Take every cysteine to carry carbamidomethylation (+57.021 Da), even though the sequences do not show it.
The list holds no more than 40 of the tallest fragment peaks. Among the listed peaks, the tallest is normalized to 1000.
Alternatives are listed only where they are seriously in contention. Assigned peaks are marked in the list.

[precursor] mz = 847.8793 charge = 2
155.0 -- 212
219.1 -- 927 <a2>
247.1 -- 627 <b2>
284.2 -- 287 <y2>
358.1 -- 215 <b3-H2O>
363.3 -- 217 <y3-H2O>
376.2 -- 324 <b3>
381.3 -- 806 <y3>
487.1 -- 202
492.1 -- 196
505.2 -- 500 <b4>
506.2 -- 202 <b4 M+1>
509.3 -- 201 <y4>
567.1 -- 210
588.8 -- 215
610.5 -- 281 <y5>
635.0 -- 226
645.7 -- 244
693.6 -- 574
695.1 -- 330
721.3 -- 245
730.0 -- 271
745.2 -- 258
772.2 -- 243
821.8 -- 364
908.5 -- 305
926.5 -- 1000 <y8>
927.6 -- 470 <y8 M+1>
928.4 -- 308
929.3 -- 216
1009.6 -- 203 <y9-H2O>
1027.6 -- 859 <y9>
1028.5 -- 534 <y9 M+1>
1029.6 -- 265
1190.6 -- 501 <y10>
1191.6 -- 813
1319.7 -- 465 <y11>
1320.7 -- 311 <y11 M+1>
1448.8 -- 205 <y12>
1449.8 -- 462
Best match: M[+15.9949]VEEYTGMQTQPHK [almost certain]
Modified residues: oxidation on M1; Error: +0.0 ppm; Bond coverage: 9 of 13; Observed mass: 1693.744 Da; Order not shown by the fragments: M1-V2, G7-Q9, H13-K14

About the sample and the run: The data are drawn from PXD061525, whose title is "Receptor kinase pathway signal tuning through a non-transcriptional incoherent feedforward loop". Taxon: Arabidopsis thaliana. Recorded for this sample: treatment: CLE45 peptide; material: roots; dose: 20 nM; time: 3 h treatment; extract: anti-GFP immunoprecipitate, gel lane 15-250 kDa. Proteins were cut into peptides with trypsin. MS/MS acquired on Orbitrap Fusion. Fragment m/z values are accurate only to about 0.5.